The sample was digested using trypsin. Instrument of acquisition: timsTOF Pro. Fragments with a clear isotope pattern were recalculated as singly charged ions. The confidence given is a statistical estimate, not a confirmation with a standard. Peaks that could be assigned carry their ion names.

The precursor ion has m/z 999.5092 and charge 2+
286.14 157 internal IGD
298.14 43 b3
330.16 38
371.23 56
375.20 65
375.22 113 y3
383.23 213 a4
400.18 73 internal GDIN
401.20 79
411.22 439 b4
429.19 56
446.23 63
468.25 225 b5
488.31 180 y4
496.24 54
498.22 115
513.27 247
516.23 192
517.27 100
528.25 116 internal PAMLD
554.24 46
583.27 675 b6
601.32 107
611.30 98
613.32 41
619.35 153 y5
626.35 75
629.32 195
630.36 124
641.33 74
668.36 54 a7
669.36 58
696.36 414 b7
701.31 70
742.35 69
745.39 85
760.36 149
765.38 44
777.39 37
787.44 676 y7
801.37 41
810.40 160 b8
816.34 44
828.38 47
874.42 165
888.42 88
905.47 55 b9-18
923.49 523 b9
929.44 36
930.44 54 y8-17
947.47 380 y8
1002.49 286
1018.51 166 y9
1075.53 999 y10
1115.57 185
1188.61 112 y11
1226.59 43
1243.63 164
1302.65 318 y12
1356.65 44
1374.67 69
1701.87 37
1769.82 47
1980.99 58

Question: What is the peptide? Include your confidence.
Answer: (pyro)-QSVIGDINIGAC(cam)PAMLDLK
Probability correct: 0.99
Other possibilities: nothing close